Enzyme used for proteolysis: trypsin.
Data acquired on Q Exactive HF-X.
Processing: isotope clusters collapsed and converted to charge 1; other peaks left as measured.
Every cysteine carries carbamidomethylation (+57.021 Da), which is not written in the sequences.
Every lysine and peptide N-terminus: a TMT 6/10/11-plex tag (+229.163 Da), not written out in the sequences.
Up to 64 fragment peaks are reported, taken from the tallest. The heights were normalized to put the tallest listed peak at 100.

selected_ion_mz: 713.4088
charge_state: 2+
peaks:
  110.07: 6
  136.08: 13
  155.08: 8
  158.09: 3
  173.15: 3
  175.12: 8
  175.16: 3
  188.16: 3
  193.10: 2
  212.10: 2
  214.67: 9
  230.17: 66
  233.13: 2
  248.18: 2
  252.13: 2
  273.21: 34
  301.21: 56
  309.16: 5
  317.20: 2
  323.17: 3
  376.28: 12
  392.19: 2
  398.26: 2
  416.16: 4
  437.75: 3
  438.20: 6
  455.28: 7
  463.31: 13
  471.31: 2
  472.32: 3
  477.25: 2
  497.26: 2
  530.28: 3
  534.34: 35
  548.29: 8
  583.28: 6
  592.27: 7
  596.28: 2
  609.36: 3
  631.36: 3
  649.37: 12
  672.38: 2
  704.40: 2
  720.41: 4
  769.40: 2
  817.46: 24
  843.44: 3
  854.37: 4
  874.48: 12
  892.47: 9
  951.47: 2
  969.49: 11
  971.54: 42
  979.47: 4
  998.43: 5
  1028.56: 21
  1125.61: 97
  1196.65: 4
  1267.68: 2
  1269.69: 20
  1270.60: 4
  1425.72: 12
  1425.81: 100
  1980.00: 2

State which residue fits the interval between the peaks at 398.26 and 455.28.
The two peaks differ by 57.02; this matches glycine (G), residue mass 57.02.

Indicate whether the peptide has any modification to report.
No, none to report.

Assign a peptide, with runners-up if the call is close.
* APGPGPADASK (confidence 99%)

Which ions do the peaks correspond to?
y_1 (376.28) | y_2 (463.31) | y_3 (534.34) | y_4 (649.37) | y_5 (720.41) | y_6 (817.46) | y_7 (874.48) | y_7(2+) (437.75) | y_8 (971.54) | y_9 (1028.56) | y_10 (1125.61) | b_1 (301.21) | b_2 (398.26) | b_3 (455.28) | b_5 (609.36) | b_8 (892.47) | y_4-H2O (631.36) | a_1 (273.21) | parent-H2O(2+) (704.40) | parent (1425.81) | int. PG (155.08) | int. GPG (212.10) | int. PGP (252.13) | int. PGPG (309.16) | int. PGPA (323.17) | int. PGPAD (438.20) | int. PGPGPA (477.25) | tag ion (230.17)

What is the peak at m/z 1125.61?
It is y_10 at m/z 1125.61: the last 10 residues (PGPGPADASK), charge 1+.

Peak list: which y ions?
y1, y2, y3, y4, y5, y6, y7, y8, y9 and y10.

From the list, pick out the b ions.
b1, b2, b3, b5 and b8.

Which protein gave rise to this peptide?
Filamin-A (FLNA, P21333), residues 2549 to 2559.